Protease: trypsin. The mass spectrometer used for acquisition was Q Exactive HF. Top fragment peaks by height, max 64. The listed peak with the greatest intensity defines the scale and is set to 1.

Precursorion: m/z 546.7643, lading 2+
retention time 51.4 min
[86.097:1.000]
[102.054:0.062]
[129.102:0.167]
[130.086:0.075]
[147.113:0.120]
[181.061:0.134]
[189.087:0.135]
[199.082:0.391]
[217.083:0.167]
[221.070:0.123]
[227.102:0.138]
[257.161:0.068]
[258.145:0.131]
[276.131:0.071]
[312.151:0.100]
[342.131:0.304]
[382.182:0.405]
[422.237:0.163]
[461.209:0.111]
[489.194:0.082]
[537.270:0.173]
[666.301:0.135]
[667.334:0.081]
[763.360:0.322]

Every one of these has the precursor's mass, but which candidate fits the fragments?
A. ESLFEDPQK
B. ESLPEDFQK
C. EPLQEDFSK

Result: B, ESLPEDFQK. Matched b and y ion counts: 4 for A, 7 for B and 2 for C.

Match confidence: almost certain
Interpreted peaks: imm L/I at 86.10; a1 at 102.05; y1-H2O at 129.10; y1-NH3 at 130.09; y1 at 147.11; a2 at 189.09; b2 at 217.08; PE internal at 227.10; y2-H2O at 257.16; y2-NH3 at 258.15; b3-H2O at 312.15; PED internal at 342.13; y6^2 at 382.18; y3 at 422.24; PEDF internal at 489.19; y4 at 537.27; y5 at 666.30; y6 at 763.36